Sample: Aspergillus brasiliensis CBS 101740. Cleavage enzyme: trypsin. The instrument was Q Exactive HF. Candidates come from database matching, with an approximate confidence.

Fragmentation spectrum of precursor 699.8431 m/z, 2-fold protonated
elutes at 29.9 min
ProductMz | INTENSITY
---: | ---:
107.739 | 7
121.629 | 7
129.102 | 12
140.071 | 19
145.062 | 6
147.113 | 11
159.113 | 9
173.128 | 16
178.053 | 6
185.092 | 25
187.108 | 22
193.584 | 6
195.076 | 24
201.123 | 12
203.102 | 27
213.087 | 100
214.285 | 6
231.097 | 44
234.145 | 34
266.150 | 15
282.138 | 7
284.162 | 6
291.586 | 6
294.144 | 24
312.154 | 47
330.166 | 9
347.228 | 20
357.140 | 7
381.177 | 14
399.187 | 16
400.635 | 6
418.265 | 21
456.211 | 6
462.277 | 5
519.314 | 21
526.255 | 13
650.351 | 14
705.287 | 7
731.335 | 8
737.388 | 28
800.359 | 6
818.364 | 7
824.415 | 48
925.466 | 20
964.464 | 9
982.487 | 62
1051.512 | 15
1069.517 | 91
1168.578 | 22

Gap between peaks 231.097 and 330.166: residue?
gap=99.069; residue=valine (V); residue mass=99.068

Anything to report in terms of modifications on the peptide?
Nope.

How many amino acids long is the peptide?
Residue count: 14.

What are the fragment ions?
b2-H2O: 213.087
y11: 1069.517
y10: 982.487
y8: 824.415
b3-H2O: 312.154
b2: 231.097
y2: 234.145
y7: 737.388
a2: 203.102
y12: 1168.578
internal VS: 187.108
y4: 418.265
y5: 519.314
y3: 347.228
y9: 925.466
internal TV-CO: 173.128
b4-H2O: 399.187
y11-H2O: 1051.512
y6: 650.351
y11-H2O^2: 526.255
y1-H2O: 129.102
internal TV: 201.123
y1: 147.113
b3: 330.166
internal VS-CO: 159.113
b5-H2O: 456.211
internal SG: 145.062

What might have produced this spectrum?
  ETVSGTSSMTALSK [almost certain]

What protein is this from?
Elongation factor 2 (ASPBRDRAFT_400991, A0A1L9UWY7), residues 554 to 567.